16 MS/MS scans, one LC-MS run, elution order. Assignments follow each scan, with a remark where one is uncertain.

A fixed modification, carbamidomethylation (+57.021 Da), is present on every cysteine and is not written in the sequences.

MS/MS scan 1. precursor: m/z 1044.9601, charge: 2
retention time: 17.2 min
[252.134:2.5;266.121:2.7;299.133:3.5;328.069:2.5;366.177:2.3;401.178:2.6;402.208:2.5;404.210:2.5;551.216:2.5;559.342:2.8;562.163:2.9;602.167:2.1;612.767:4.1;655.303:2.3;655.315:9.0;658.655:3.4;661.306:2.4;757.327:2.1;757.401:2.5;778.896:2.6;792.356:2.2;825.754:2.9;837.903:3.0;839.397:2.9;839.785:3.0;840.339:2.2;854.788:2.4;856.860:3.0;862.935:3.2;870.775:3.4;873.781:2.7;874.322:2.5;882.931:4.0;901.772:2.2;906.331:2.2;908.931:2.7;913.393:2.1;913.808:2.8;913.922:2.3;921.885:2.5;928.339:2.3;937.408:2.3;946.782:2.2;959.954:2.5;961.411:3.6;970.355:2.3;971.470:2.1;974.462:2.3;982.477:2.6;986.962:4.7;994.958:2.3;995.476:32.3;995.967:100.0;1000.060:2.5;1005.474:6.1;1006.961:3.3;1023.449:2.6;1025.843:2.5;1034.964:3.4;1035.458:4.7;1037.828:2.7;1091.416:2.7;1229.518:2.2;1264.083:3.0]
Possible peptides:
#1 TGSRPSS(ph)HGGGGPAAAEEEVR	uncertain
#2 TGSRPS(ph)SHGGGGPAAAEEEVR	outside chance
Fragment matches (first sequence):
mz,ion
402.208,b4
551.216,b12-NH3²⁺
655.315,b7-H3PO4
661.306,y5
908.931,b20-H3PO4²⁺
913.393,y18-H2O²⁺
971.470,y9
995.967,precursor-H3PO4²⁺

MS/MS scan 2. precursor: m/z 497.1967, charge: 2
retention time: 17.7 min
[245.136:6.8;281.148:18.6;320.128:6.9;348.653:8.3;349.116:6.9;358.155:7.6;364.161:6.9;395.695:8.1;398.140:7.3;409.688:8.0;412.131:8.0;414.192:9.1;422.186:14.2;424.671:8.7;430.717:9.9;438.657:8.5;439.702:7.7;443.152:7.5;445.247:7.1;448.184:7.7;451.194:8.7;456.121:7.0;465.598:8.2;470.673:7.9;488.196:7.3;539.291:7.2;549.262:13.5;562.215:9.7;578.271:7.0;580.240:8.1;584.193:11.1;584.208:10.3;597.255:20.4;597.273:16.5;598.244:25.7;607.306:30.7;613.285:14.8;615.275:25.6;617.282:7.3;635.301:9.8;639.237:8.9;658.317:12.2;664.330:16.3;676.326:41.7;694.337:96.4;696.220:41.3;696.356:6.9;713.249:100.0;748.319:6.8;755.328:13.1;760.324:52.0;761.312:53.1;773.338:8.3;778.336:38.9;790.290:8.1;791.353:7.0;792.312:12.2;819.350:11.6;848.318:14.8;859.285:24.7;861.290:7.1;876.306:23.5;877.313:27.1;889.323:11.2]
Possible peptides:
#1 SNSS(ph)KEYV	favoured
#2 SNS(ph)SKEYV	outside chance
Fragment matches (first sequence):
mz,ion
281.148,y2
438.657,b7²⁺
488.196,precursor-H2O²⁺
584.208,b5
607.306,y5-H3PO4
615.275,b6-H3PO4
694.337,y6-H3PO4
696.220,b6-NH3
713.249,b6
778.336,b7-H3PO4
792.312,y6
848.318,a7
859.285,b7-NH3
876.306,b7
889.323,y7-NH3

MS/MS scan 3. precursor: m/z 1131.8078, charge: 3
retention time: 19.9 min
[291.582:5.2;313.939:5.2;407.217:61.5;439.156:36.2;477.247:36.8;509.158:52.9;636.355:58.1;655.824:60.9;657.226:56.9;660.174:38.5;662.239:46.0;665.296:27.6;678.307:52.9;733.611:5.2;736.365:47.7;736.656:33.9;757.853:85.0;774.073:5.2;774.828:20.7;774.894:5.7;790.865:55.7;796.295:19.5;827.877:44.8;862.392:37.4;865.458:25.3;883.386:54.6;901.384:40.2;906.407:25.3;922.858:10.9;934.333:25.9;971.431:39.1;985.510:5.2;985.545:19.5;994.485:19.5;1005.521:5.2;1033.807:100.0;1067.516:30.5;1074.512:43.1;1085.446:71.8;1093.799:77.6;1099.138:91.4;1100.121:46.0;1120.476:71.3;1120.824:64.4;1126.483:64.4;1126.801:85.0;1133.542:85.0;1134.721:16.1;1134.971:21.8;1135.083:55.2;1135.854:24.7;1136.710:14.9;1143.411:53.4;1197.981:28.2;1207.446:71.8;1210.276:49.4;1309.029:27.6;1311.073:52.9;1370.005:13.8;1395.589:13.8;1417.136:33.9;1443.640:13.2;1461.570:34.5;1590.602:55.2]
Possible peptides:
#1 S(ph)GSSSSSIPESQSNHSNQSDSGVSDTQPAGHVR	outside chance
#2 SGSSS(ph)SSIPESQSNHSNQSDSGVSDTQPAGHVR	outside chance
#3 SGSS(ph)SSSIPESQSNHSNQSDSGVSDTQPAGHVR	outside chance
#4 SGS(ph)SSSSIPESQSNHSNQSDSGVSDTQPAGHVR	outside chance
Fragment matches (first sequence):
mz,ion
636.355,y6
655.824,y13²⁺
660.174,b7
865.458,y8
901.384,b10-H3PO4
1067.516,y10
1099.138,precursor-H3PO4³⁺
1311.073,y25²⁺

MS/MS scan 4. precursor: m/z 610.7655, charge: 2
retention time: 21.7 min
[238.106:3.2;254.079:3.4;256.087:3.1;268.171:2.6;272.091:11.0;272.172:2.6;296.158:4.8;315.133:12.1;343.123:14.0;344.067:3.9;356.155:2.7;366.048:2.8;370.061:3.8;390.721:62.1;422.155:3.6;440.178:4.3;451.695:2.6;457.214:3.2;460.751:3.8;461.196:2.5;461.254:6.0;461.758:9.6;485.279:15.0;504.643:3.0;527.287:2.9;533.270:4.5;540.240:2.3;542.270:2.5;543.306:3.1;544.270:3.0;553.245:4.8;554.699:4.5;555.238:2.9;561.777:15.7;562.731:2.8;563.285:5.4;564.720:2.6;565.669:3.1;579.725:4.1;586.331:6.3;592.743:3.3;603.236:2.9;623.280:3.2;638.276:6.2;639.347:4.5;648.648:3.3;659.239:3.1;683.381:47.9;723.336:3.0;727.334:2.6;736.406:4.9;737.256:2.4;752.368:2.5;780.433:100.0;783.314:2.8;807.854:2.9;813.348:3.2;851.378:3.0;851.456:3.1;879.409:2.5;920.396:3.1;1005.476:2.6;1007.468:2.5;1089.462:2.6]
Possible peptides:
#1 SDS(ph)APPTPVNR	favoured
#2 S(ph)DSAPPTPVNR	outside chance
Fragment matches (first sequence):
mz,ion
272.091,b3-H3PO4
296.158,int(PPT)
343.123,b4-H3PO4
370.061,b3
390.721,y7²⁺
440.178,b5-H3PO4
460.751,y9-H3PO4²⁺
485.279,y4
561.777,precursor-H3PO4²⁺
586.331,y5
638.276,b7-H3PO4
683.381,y6
780.433,y7

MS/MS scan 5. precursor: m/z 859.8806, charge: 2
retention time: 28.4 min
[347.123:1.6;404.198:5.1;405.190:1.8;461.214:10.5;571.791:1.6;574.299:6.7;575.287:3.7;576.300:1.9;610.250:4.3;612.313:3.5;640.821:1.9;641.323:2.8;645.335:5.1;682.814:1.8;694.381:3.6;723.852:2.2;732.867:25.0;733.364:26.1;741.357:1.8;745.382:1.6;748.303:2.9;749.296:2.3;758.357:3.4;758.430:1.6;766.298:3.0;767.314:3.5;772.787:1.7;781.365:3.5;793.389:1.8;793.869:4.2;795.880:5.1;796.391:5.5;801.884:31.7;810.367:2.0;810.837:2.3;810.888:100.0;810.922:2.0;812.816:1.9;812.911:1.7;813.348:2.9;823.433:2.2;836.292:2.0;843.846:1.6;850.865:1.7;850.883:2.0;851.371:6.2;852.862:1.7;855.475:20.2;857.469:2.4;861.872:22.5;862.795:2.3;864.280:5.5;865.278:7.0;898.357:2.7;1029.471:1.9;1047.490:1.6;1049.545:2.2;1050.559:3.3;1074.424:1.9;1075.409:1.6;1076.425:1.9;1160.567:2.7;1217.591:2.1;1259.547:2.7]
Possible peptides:
#1 SS(ph)PSGSSGHPLALGPCK	favoured
#2 S(ph)SPSGSSGHPLALGPCK	outside chance
Fragment matches (first sequence):
mz,ion
404.198,y3
461.214,y4
574.299,y5
612.313,y12²⁺
640.821,y13²⁺
641.323,y13²⁺ 13C
645.335,y6
723.852,y15-H2O²⁺
732.867,y15²⁺
733.364,y15²⁺ 13C
758.430,y7
766.298,b9-H3PO4
810.888,precursor-H3PO4²⁺
836.292,a9
850.883,precursor-H2O²⁺
851.371,precursor-NH3²⁺
855.475,y8
864.280,b9
1047.490,b12-H3PO4
1049.545,y10
1074.424,b11
1160.567,b13-H3PO4
1217.591,b14-H3PO4

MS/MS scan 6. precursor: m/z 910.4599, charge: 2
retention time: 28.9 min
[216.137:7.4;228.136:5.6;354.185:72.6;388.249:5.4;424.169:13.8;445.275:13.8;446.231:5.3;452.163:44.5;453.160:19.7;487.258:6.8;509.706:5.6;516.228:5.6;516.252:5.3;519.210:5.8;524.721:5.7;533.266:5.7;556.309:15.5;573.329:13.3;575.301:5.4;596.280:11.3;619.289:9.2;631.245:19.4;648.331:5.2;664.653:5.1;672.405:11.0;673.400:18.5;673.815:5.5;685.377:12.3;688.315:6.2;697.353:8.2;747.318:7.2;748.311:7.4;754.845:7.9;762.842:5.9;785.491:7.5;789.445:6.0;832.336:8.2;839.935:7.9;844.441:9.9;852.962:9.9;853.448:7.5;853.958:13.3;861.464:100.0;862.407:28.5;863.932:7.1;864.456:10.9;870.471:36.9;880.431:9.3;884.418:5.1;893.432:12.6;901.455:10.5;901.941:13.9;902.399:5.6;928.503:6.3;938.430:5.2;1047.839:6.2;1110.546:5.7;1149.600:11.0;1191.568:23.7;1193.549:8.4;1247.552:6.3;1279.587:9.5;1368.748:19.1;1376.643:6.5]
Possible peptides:
#1 ARGS(ph)PPTSSNIVQGQIK	probable
Molecular formula: C73H127N24O28P
Calculated mass: 1818.8989 Da
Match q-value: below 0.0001
Order taken from the database: A1-S4, P5-T7, S8-N10, Q15-K17
Fragment matches:
mz,ion
354.185,b4-H3PO4
388.249,y3
424.169,a4
445.275,y4
452.163,b4
509.706,b10-NH3²⁺
556.309,y5-NH3
573.329,y5
575.301,b12-H3PO4²⁺
672.405,y6
688.315,b13²⁺
747.318,b7
785.491,y7
861.464,precursor-H3PO4²⁺
901.455,precursor-H2O²⁺
901.941,precursor-NH3²⁺
1149.600,b12-H3PO4
1368.748,y13

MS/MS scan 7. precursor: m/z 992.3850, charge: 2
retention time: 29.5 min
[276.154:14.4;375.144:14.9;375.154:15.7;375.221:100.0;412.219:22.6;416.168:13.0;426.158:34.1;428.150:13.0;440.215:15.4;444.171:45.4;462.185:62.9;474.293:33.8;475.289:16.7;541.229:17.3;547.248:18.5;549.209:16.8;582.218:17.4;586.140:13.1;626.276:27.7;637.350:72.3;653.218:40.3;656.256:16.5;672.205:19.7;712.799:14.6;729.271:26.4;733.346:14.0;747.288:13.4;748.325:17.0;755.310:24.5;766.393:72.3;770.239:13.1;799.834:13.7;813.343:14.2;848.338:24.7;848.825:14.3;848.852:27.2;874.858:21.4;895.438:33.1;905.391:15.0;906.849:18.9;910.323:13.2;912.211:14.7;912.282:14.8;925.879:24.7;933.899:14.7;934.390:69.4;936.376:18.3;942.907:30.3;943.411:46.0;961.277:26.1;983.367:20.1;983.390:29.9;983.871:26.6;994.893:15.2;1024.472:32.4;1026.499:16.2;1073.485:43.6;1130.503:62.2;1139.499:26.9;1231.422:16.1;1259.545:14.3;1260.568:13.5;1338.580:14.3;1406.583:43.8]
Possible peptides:
#1 TADSSSS(ph)EDEEEYVVEK	favoured
#2 TADSSS(ph)SEDEEEYVVEK	outside chance
#3 TADSS(ph)SSEDEEEYVVEK	outside chance
Fragment matches (first sequence):
mz,ion
276.154,y2
375.154,b4
375.221,y3
444.171,b5-H2O
462.185,b5
474.293,y4
549.209,b6
626.276,y10-NH3²⁺
637.350,y5
712.799,y12-H3PO4²⁺
747.288,b8-H3PO4
766.393,y6
799.834,y14-H3PO4²⁺
848.825,y14²⁺
895.438,y7
943.411,precursor-H3PO4²⁺
983.367,precursor-H2O²⁺
983.871,precursor-NH3²⁺
1024.472,y8
1139.499,y9

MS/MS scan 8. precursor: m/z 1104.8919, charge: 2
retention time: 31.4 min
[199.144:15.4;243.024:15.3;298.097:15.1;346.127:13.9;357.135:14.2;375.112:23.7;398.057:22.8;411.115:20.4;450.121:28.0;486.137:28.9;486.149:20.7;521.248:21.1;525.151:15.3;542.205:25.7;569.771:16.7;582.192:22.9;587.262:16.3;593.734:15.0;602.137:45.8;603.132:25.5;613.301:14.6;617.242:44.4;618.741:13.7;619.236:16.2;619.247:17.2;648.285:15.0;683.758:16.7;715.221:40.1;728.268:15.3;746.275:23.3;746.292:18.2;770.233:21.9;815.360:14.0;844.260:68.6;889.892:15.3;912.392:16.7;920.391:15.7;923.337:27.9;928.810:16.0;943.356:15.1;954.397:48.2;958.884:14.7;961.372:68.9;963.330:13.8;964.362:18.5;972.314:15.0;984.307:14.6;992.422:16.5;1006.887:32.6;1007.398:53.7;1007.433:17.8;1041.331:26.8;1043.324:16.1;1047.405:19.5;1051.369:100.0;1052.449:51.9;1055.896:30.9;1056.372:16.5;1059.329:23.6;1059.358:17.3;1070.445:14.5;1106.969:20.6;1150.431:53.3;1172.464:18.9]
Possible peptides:
#1 IHS(ph)NSSSEEVSQELES(ph)DDG	outside chance
#2 IHSNS(ph)SSEEVSQELES(ph)DDG	outside chance
#3 IHSNSSS(ph)EEVSQELES(ph)DDG	outside chance
#4 IHSNSS(ph)SEEVSQELES(ph)DDG	outside chance
Fragment matches (first sequence):
mz,ion
346.127,int(SEE)
375.112,y4-H3PO4
521.248,b5-H3PO4
602.137,y5
617.242,y6-H3PO4
619.236,b5
715.221,y6
746.292,y7-H3PO4
844.260,y7
943.356,b16-H2O²⁺
961.372,y9-H3PO4
972.314,y8
1041.331,y9-H2O
1051.369,b9
1052.449,b10-H3PO4
1055.896,precursor-H3PO4²⁺
1059.358,y9
1150.431,b10

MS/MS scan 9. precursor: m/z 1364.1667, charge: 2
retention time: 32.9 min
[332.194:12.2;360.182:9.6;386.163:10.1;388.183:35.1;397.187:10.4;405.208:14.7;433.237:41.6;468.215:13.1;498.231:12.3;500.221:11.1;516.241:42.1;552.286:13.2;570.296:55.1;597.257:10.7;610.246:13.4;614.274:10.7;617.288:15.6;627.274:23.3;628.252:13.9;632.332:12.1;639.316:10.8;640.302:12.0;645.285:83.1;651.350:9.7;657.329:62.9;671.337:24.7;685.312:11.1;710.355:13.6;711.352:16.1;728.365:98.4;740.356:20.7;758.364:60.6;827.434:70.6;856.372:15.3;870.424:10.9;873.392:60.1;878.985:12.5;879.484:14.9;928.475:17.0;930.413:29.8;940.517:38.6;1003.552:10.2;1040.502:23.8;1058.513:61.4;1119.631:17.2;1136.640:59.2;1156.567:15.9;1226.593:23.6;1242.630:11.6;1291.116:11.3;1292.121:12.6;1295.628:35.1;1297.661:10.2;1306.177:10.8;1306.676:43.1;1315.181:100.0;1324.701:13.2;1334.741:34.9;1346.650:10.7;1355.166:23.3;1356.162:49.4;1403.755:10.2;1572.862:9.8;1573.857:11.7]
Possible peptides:
#1 STAQQELDGKPAS(ph)PTPVIVASHTANK	probable
Molecular formula: C113H188N33O43P
Calculated mass: 2726.3276 Da
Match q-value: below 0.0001
Order taken from the database: S1-Q4, P11-A12, P14-T15, P16-V17, A24-N25
Fragment matches:
mz,ion
332.194,y3
386.163,int(QQE)
388.183,b4
433.237,y4
498.231,b5-H2O
516.241,b5
552.286,y5-H2O
570.296,y5
617.288,a6
627.274,b6-H2O
628.252,b6-NH3
639.316,y6-H2O
640.302,y6-NH3
645.285,b6
657.329,y6
710.355,y7-H2O
728.365,y7
740.356,b7-H2O
758.364,b7
827.434,y8
856.372,b8-NH3
873.392,b8
878.985,y18-H3PO4²⁺
879.484,y18-H3PO4²⁺ 13C
930.413,b9
940.517,y9
1040.502,b10-H2O
1058.513,b10
1136.640,y11
1226.593,b12
1291.116,b25²⁺
1295.628,b13-H3PO4
1315.181,precursor-H3PO4²⁺
1334.741,y13
1355.166,precursor-H2O²⁺
1403.755,y14-H3PO4

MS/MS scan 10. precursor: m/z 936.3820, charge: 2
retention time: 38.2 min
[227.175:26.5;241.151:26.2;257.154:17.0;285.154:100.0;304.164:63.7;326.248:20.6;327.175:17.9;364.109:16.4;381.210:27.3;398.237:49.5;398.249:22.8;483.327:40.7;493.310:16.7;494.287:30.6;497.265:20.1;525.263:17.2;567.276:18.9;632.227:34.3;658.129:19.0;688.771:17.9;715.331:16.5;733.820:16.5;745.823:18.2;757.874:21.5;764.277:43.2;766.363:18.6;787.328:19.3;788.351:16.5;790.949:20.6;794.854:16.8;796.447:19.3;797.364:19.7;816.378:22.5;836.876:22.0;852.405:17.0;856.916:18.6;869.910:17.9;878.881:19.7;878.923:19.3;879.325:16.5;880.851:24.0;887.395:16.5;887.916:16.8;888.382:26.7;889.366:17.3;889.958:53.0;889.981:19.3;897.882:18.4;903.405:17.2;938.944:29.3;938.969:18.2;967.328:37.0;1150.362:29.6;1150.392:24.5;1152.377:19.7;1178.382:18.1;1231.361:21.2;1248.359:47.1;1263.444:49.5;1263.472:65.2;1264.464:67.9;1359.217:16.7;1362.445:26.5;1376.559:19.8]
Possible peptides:
#1 GQVIIIS(ph)DSDDDDDER	favoured
#2 GQVIIISDS(ph)DDDDDER	outside chance
Fragment matches (first sequence):
mz,ion
285.154,b3
304.164,y2
326.248,int(VII)
381.210,b4-NH3
398.237,b4
493.310,b5-H2O
494.287,b5-NH3
632.227,y5-NH3
688.771,y12-H3PO4²⁺
764.277,y6
794.854,y14-H3PO4²⁺
887.395,precursor-H3PO4²⁺
1150.362,y10-H3PO4
1248.359,y10
1263.472,y11-H3PO4
1376.559,y12-H3PO4

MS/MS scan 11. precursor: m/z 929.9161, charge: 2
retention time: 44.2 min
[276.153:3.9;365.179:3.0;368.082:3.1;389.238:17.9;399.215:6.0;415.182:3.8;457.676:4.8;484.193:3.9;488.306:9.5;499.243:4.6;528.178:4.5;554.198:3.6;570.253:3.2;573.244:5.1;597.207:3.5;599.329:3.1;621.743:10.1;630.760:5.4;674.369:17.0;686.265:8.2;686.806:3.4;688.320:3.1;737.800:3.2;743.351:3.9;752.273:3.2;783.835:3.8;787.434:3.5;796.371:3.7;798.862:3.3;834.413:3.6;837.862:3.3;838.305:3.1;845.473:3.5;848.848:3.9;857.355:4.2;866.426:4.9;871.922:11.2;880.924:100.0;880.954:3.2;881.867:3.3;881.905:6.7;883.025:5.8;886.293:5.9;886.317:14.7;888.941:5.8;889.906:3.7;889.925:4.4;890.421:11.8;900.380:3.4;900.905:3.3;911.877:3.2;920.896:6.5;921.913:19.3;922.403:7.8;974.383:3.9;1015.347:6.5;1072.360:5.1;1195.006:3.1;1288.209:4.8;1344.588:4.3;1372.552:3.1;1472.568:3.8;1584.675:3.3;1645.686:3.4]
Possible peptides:
#1 RS(ph)SWSSDEGIGEVLEK	uncertain
#2 RSS(ph)WSSDEGIGEVLEK	uncertain
#3 RSSWSS(ph)DEGIGEVLEK	outside chance
#4 RSSWS(ph)SDEGIGEVLEK	outside chance
Fragment matches (first sequence):
mz,ion
276.153,y2
389.238,y3
415.182,int(DEGI)
488.306,y4
499.243,b4-H3PO4
528.178,b9-NH3²⁺
597.207,b4
599.329,y5-H2O
621.743,b11²⁺
674.369,y6
686.265,b12²⁺
686.806,b13-H3PO4²⁺
743.351,b14-H3PO4²⁺
783.835,b14-NH3²⁺
880.924,precursor-H3PO4²⁺
886.317,b7
920.896,precursor-H2O²⁺
974.383,b9-H3PO4
1015.347,b8
1072.360,b9

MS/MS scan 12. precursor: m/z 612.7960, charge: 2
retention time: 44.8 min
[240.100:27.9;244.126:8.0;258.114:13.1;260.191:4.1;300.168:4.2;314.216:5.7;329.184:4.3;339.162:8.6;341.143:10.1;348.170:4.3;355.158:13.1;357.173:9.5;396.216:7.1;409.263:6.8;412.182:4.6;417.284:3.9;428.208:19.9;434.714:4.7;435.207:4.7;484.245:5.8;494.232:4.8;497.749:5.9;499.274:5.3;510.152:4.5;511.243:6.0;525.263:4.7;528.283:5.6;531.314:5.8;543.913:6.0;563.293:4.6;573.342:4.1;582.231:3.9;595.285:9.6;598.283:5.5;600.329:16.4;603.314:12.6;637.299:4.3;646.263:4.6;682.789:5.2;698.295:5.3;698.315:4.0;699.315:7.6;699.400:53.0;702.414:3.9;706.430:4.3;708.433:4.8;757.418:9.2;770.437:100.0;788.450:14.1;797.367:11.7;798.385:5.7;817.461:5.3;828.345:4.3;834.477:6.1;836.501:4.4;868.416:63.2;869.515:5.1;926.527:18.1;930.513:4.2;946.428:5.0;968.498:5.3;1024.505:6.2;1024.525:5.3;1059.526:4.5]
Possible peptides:
#1 (ac)-ASGVAVS(ph)DGVIK	secure
Molecular formula: C49H86N13O21P
Calculated mass: 1223.5799 Da
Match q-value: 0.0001
Order taken from the database: A1-S2, D8-K12
Fragment matches:
mz,ion
240.100,b3-H2O
339.162,b4-H2O
341.143,y6-NH3²⁺
357.173,b4
428.208,b5
434.714,y8²⁺
484.245,y9²⁺
531.314,y5
600.329,y6-H3PO4
698.315,y6
699.400,y7-H3PO4
770.437,y8-H3PO4
797.367,y7
868.416,y8
869.515,y9-H3PO4
926.527,y10-H3PO4
1024.505,y10

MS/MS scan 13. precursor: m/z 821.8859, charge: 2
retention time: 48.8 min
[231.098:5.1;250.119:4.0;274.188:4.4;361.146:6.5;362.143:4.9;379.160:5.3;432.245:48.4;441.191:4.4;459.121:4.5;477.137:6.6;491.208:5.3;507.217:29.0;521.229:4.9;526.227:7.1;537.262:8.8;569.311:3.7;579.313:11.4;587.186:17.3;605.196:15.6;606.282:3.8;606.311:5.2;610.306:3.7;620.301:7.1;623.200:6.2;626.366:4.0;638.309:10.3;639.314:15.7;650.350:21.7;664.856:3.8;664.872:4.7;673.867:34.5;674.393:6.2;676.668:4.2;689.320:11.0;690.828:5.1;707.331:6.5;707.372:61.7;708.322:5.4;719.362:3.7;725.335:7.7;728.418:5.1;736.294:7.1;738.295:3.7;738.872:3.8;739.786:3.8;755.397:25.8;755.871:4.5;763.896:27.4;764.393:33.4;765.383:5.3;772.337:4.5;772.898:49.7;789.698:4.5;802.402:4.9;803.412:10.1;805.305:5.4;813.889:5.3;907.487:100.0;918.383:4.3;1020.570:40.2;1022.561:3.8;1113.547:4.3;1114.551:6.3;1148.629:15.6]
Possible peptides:
#1 ES(ph)PTQISIGAFPSTK	secure
Molecular formula: C69H112N17O27P
Calculated mass: 1641.7651 Da
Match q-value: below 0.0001
Order taken from the database: E1-S2, P3-T4, S7-I8, P12-K15
Fragment matches:
mz,ion
432.245,y4
477.137,b4-H2O
579.313,y5
605.196,b5-H2O
623.200,b5
638.309,b6-H3PO4
650.350,y6
673.867,y13²⁺
707.372,y7
736.294,b6
772.898,precursor-H3PO4²⁺
805.305,b7-H2O
907.487,y9
1020.570,y10
1113.547,b11-H3PO4
1148.629,y11

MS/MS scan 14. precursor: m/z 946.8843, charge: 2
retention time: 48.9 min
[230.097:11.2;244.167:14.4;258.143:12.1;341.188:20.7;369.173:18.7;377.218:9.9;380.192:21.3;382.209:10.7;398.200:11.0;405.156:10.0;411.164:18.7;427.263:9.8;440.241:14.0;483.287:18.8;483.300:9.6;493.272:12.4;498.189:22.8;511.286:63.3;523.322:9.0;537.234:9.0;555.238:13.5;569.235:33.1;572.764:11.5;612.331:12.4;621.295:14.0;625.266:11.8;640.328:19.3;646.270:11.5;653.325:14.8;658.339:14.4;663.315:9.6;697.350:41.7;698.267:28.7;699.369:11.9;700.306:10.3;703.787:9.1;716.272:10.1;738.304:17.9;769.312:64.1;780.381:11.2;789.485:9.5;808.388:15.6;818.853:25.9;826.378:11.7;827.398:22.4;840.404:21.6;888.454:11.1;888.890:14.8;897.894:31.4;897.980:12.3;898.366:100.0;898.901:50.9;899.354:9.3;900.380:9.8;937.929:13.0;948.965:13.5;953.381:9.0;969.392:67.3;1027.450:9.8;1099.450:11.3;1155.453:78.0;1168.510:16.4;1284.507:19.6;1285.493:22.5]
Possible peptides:
#1 ASLGS(ph)LEGEAEAEASS(ph)PK	probable
#2 AS(ph)LGSLEGEAEAEASS(ph)PK	outside chance
Molecular formula: C71H119N19O37P2
Calculated mass: 1891.7490 Da
Order taken from the database: A1-L6, G8-E9, P17-K18
Fragment matches (first sequence):
mz,ion
244.167,y2
258.143,int(SLG)
398.200,b5-H3PO4
411.164,y3
498.189,y4
511.286,b6-H3PO4
569.235,y5
640.328,b7-H3PO4
697.350,b8-H3PO4
698.267,y6
738.304,b7
769.312,y7
818.853,y16-H3PO4²⁺
826.378,b9-H3PO4
897.894,precursor-H3PO4²⁺
898.366,y8
969.392,y9
1155.453,y11
1284.507,y12

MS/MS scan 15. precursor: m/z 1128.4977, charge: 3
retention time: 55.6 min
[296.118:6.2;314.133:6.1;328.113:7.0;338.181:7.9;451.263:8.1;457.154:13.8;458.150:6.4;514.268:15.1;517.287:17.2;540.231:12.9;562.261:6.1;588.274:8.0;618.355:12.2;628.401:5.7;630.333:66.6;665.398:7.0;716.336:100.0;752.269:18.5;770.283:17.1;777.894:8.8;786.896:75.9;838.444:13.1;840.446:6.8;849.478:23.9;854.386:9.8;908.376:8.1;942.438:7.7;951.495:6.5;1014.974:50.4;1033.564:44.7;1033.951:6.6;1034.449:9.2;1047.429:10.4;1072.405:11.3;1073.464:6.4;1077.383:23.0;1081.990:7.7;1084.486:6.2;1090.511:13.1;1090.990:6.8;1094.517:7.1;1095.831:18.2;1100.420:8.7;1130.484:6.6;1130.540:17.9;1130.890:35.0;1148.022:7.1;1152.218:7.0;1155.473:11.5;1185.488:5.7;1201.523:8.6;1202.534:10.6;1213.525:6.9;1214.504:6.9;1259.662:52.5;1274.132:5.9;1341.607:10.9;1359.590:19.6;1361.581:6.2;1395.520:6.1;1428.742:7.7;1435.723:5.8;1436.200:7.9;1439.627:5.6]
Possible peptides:
#1 LLGS(ph)SEDLSSDSESHLPEEPAPLS(ph)PQQAFR	outside chance
#2 LGPSTGSTAETQCRNWLKT(ph)GNCLYGNTCR isolated at M+1	outside chance
#3 LLGSS(ph)EDLSSDSESHLPEEPAPLS(ph)PQQAFR	outside chance
#4 LLGSSEDLS(ph)SDSESHLPEEPAPLS(ph)PQQAFR	outside chance
Fragment matches (first sequence):
mz,ion
562.261,y9²⁺
1081.990,b21-H3PO4²⁺
1095.831,precursor-H3PO4³⁺
1201.523,y21²⁺

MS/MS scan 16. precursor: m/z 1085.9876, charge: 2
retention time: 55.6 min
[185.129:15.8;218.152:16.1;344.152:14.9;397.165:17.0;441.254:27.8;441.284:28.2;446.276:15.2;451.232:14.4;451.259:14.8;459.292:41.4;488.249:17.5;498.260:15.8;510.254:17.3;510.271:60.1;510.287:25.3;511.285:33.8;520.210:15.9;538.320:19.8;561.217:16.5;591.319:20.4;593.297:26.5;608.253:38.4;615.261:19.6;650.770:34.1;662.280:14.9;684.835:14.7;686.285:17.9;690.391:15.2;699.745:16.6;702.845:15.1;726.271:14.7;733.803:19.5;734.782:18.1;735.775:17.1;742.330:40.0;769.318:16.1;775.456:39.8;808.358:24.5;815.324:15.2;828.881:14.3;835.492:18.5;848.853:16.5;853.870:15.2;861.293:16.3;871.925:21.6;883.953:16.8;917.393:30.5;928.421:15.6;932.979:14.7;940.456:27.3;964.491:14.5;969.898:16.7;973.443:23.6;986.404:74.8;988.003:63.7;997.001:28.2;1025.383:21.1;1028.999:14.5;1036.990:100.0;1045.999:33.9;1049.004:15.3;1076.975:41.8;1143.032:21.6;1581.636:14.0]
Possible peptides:
#1 GAGVRS(ph)PPDS(ph)PTDALMQLAK	probable
Molecular formula: C85H145N25O35P2S
Calculated mass: 2169.9531 Da
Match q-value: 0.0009
Order taken from the database: G1-R5, P7-D9, S10-A14, Q17-L18, A19-K20
Fragment matches:
mz,ion
218.152,y2
441.254,b5
441.284,y4-H2O
459.292,y4
498.260,int(PTDAL)
510.271,b6-H3PO4
608.253,b6
684.835,y13-H3PO4²⁺
726.271,b14-NH3²⁺
734.782,b14²⁺
742.330,b15-H3PO4²⁺
917.393,b9
928.421,b18-H3PO4²⁺
986.404,b10-H3PO4
1036.990,precursor-H3PO4²⁺
1076.975,precursor-H2O²⁺
1581.636,b15

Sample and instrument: The sample comes from Homo sapiens. Cleaved with trypsin. Tandem mass spectra were obtained on autoflex.